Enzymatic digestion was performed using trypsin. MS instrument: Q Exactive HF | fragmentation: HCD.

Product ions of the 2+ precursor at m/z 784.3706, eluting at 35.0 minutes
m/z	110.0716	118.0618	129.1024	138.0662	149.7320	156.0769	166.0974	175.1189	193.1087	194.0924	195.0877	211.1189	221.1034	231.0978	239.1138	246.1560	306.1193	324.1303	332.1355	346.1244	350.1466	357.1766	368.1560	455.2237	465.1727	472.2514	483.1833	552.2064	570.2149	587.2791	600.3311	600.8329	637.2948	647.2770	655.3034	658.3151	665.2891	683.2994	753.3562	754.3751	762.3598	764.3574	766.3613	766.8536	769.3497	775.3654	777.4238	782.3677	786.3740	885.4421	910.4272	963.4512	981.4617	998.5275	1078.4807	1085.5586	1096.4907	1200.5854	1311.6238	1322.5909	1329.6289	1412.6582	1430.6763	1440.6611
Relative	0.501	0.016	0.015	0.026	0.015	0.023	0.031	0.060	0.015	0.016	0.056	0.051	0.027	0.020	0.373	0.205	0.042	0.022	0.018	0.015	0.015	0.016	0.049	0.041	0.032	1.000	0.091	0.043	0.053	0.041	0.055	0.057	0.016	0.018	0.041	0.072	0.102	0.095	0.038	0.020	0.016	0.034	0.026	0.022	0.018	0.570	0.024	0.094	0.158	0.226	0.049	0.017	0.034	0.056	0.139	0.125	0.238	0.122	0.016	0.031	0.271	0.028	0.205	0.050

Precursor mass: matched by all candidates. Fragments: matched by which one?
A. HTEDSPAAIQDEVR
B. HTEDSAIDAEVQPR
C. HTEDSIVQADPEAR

Final answer: C, HTEDSIVQADPEAR. Matched b and y ions by option: 10 for A, 10 for B and 22 for C.

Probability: 0.99
Marked peaks: [(175.1189, "y1"), (246.1560, "y2"), (472.2514, "y4"), (587.2791, "y5"), (658.3151, "y6"), (786.3740, "y7"), (885.4421, "y8"), (998.5275, "y9"), (1085.5586, "y10"), (1200.5854, "y11"), (1329.6289, "y12"), (1430.6763, "y13"), (239.1138, "b2"), (368.1560, "b3"), (483.1833, "b4"), (570.2149, "b5"), (683.2994, "b6"), (782.3677, "b7"), (910.4272, "b8"), (981.4617, "b9"), (1096.4907, "b10"), (1322.5909, "b12"), (455.2237, "y4-17"), (769.3497, "y7-17"), (1311.6238, "y12-18"), (1412.6582, "y13-18"), (221.1034, "b2-18"), (350.1466, "b3-18"), (465.1727, "b4-18"), (552.2064, "b5-18"), (665.2891, "b6-18"), (764.3574, "b7-18"), (963.4512, "b9-18"), (1078.4807, "b10-18"), (211.1189, "a2"), (655.3034, "a6"), (754.3751, "a7"), (775.3654, "parent-18(2+)"), (231.0978, "internal TE"), (346.1244, "internal TED"), (110.0716, "imm(H)")]